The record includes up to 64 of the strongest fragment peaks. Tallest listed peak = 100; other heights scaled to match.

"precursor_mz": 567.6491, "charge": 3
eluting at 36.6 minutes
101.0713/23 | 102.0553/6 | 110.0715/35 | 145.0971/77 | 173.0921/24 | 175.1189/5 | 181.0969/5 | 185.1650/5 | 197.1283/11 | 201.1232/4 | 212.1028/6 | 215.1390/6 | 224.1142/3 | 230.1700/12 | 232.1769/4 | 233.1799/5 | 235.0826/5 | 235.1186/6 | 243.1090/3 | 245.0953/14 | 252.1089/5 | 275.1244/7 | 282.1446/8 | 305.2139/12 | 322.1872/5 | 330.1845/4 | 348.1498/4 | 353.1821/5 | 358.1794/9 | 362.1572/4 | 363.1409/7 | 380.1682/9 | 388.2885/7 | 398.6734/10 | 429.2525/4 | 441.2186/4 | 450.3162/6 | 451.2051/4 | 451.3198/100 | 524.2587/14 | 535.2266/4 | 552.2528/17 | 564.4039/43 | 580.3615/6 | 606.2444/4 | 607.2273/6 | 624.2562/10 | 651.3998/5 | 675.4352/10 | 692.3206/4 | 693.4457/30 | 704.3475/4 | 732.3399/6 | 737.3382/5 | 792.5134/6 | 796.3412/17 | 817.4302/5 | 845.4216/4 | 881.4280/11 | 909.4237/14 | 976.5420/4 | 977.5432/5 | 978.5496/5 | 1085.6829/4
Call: TAQNHPM(ox)LVELK(tmtpro)
Est. probability: 98%
Molecular formula: C68[13C]7H126N18[15N]2O22S
Precursor mass error: +0.2 ppm
Share of listed intensity explained: 73%
Cleavages seen: 7 of 11
Precursor neutral mass: 1699.925 Da
Order not fixed by the main ion series: T1-A2, Q3-H5, P6-M7
Ions assigned:
101.0713/23 <imm. Q> | 102.0553/6 <imm. E> | 110.0715/35 <imm. H> | 145.0971/77 <a2> | 173.0921/24 <b2> | 175.1189/5 <?> | 181.0969/5 <?> | 185.1650/5 <?> | 197.1283/11 <?> | 201.1232/4 <?> | 212.1028/6 <?> | 215.1390/6 <?> | 224.1142/3 <int. NH-CO> | 230.1700/12 <?> | 232.1769/4 <?> | 233.1799/5 <?> | 235.0826/5 <?> | 235.1186/6 <int. HP> | 243.1090/3 <int. QN> | 245.0953/14 <int. PM(ox)> | 252.1089/5 <int. NH> | 275.1244/7 <?> | 282.1446/8 <?> | 305.2139/12 <cleaved tag> | 322.1872/5 <?> | 330.1845/4 <?> | 348.1498/4 <?> | 353.1821/5 <?> | 358.1794/9 <int. PM(ox)L> | 362.1572/4 <?> | 363.1409/7 <?> | 380.1682/9 <int. QNH> | 388.2885/7 <?> | 398.6734/10 <b7++> | 429.2525/4 <?> | 441.2186/4 <?> | 450.3162/6 <?> | 451.2051/4 <int. AQNH> | 451.3198/100 <y1> | 524.2587/14 <a5> | 535.2266/4 <b5-NH3> | 552.2528/17 <b5> | 564.4039/43 <y2> | 580.3615/6 <?> | 606.2444/4 <?> | 607.2273/6 <?> | 624.2562/10 <?> | 651.3998/5 <?> | 675.4352/10 <y3-H2O> | 692.3206/4 <?> | 693.4457/30 <y3> | 704.3475/4 <?> | 732.3399/6 <b7-CH4SO> | 737.3382/5 <?> | 792.5134/6 <y4> | 796.3412/17 <b7> | 817.4302/5 <?> | 845.4216/4 <b8-CH4SO> | 881.4280/11 <a8> | 909.4237/14 <b8> | 976.5420/4 <?> | 977.5432/5 <?> | 978.5496/5 <?> | 1085.6829/4 <y7-CH4SO>

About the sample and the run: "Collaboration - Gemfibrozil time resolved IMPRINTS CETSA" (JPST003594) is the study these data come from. The sample derives from Homo sapiens. Sample details: strain: PC3; fraction: 5. Digestion protease: trypsin. Which instrument and fragmentation? Q Exactive and HCD.